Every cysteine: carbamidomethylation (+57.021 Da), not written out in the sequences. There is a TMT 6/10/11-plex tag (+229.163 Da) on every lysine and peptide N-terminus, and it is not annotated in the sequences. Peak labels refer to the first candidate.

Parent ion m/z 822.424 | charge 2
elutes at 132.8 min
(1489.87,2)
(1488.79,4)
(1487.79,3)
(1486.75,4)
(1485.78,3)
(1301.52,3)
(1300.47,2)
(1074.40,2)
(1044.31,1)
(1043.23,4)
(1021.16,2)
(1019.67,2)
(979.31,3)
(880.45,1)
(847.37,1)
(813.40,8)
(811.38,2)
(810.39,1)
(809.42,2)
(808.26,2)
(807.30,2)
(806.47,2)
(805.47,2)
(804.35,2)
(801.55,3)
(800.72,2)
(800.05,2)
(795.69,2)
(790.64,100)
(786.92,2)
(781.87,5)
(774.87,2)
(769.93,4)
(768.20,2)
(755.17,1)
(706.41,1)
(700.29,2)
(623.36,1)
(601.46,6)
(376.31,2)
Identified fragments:
601.46,b3 +QQD
700.29,b4 +V
847.37,b5 +F
813.40,precursor-H2O^2
Peptide candidates:
1. QQDVFM[Oxidation]FLTNR (prob. 90%)
Modifications: oxidation on M6; Chemical formula: C70[13C]4H115N18[15N]O21S; Calculated mass: 1642.8340 Da; Share of listed intensity explained: 9%; Bond coverage: 3 of 10; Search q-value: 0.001; Taxon: Homo sapiens; Neutral mass: 1642.833 Da; Residues the ladder does not order: Q1-D3, M6-R11

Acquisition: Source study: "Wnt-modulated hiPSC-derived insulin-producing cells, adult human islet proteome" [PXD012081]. The sample is from Homo sapiens. The study tests whether modulating Wnt signalling (WNT3A, WNT4, WNT5A, WNT5B, WNT5A plus WNT5B, or the tankyrase inhibitor G007-LK) helps hiPSC-derived stage 7 insulin-producing cells mature toward adult human islets. Cells from three hiPSC lines at stages S6, S7 day 7, S7 day 14 and Wnt-modulated S7 cells, together with pooled adult human islets, were compared by TMT 11-plex global proteomics. Each LC-MS run is one basic-pH fraction of a multiplexed pool, so each run holds all conditions. enzyme=trypsin. Precursors were fragmented using CID; instrument: Orbitrap Fusion. Fragment tolerance: 0.5 m/z.